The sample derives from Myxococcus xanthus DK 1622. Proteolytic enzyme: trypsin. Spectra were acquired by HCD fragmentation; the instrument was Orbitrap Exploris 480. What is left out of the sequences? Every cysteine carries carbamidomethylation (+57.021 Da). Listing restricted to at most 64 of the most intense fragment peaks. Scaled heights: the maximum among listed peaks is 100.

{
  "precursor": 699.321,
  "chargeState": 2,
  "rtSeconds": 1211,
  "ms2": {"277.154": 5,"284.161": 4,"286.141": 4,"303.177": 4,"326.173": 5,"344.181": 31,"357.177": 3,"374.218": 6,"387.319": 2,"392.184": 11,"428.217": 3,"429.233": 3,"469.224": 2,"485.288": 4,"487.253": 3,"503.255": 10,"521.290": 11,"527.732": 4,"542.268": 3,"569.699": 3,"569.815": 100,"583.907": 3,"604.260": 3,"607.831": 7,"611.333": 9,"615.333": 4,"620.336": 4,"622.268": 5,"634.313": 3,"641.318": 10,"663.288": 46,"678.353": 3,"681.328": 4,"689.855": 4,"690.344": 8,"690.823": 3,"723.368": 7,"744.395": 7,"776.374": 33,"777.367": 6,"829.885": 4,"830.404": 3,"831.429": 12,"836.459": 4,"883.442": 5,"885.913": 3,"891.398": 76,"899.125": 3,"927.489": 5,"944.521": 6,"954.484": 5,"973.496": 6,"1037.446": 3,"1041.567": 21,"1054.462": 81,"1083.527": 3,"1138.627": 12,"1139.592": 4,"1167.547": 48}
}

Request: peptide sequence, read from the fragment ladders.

The neutral mass of the precursor (m/z 699.321, 2+) is 1396.627 Da.

y series, reading in from the C-terminus, initial value water plus a proton (19.018):
y2 303.177: +284.159 = a gap (could be Q + R, in either order)
y3 374.218: +71.041 = A
y4 503.255: +129.037 = E
y5 663.288: +160.033 = C(+57.02)
y6 776.374: +113.086 = L/I
y7 891.398: +115.024 = D
y8 1054.462: +163.064 = Y
y9 1167.547: +113.085 = L/I
Step from the last y ion to MH+: 230.09 = a gap (could be E + T, in either order)

b ions: N-terminus first, starting mass one proton (1.007):
b? 344.181: +343.174 = an unread stretch
b? 622.268: +278.087 = a gap (could be D + Y, or M + M(+15.99), in either order)

What the steps support is {230.09}LYDLCEA{284.159}; they leave the rest open. Any L could be I.

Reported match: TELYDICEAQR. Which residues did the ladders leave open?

230.09 = TE (calculated 230.090)
284.159 = QR (calculated 284.160)
The peptide's calculated mass is 1396.629 Da.

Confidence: almost certain
What each peak is:
- 1054.462: y8
- 891.398: y7
- 1167.547: y9
- 663.288: y5
- 776.374: y6
- 344.181: b3
- 392.184: LYD internal
- 503.255: y4
- 374.218: y3
- 326.173: b3-18
- 622.268: b5
- 277.154: LY internal
- 527.732: y8(2+)
- 303.177: y2
- 604.260: b5-18
- 1037.446: y8-17